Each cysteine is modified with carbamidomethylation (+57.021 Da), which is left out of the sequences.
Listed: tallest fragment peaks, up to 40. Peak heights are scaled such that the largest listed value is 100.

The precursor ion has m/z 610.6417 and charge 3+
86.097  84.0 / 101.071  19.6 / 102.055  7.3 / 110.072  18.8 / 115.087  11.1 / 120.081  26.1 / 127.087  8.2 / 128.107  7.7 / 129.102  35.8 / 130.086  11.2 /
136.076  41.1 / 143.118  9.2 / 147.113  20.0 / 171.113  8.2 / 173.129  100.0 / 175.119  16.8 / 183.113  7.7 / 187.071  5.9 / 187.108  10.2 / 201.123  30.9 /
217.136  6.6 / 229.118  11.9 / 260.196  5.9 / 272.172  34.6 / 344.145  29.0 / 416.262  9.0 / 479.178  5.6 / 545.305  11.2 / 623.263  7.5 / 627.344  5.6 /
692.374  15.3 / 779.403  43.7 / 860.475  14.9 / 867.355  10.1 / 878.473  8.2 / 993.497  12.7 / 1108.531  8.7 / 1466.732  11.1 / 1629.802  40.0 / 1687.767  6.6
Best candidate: TVYGEEYKATLDEALK
Posterior probability: 0.90
Mods: none | Molecular formula: C82H128N18O29 | Error: -3.4 ppm | Cleavages seen: 5 of 15 | Order not shown by the fragments: T1-V2, G4-K8, A9-A14
Annotation:
| m/z | ion |
|---|---|
| 173.13 | a_2 |
| 86.10 | imm. L/I |
| 136.08 | imm. Y |
| 1629.80 | y_14 |
| 129.10 | y_1-H2O |
| 201.12 | b_2 |
| 147.11 | y_1 |
| 860.48 | y_8 |
| 229.12 | int(LD) |
| 130.09 | y_1-NH3 |
| 1466.73 | y_13 |
| 183.11 | b_2-H2O |
| 102.06 | imm. E |
| 187.07 | int(GE) |
| 260.20 | y_2 |
| 479.18 | int(YGEE) |

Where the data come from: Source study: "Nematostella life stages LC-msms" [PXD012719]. Sampled organism(s): Nematostella vectensis. Proteins were subjected to digestion with trypsin. The mass spectrometer was Q Exactive. Fragment m/z values are singly charged equivalents where a charge could be assigned, and as recorded otherwise.